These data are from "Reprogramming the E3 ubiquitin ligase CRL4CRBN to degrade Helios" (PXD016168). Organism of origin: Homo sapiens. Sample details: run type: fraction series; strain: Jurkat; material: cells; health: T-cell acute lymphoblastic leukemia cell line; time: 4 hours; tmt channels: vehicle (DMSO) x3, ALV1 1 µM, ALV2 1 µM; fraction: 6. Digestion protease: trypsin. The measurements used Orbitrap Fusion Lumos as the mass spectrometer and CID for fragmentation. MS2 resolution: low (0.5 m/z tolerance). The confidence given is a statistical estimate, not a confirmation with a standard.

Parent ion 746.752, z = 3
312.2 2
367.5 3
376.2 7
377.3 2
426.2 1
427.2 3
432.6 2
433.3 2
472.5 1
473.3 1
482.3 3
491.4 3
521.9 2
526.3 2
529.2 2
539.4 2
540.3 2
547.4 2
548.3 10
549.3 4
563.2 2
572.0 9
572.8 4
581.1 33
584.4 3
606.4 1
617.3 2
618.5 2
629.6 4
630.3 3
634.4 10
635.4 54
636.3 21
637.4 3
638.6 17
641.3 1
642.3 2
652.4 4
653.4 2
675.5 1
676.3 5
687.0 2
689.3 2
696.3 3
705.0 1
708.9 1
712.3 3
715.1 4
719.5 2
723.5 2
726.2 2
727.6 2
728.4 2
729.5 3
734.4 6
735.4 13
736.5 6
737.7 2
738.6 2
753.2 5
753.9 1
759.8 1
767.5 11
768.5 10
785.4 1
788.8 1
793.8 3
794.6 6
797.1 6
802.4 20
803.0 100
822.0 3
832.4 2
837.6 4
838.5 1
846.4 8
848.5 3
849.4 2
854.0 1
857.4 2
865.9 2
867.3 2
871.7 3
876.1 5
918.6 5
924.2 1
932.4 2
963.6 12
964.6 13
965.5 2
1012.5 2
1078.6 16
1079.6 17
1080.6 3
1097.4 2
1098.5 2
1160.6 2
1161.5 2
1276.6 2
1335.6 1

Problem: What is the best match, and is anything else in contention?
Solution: {"(tmt)-PVILDPVDPTNNVSGDK(tmt)": "99%"}

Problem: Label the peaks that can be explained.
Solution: 376.2 -> y1; 377.3 -> y1 isotope; 491.4 -> y2; 548.3 -> y3; 549.3 -> y3 isotope; 572.0 -> y9-H2O++; 581.1 -> y9++; 617.3 -> y4-H2O; 634.4 -> b4-H2O; 635.4 -> y4; 636.3 -> y4 isotope; 638.6 -> y10++ or b10++; 652.4 -> b4; 653.4 -> b4 isotope; 734.4 -> y5; 767.5 -> b5; 802.4 -> b13++; 848.5 -> y6; 963.6 -> b7; 1078.6 -> b8; 1276.6 -> b10

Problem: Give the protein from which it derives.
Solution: 2'-5'-oligoadenylate synthase 2 (OAS2, P29728), residues 289 to 305.

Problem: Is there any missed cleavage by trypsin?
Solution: Zero missed sites.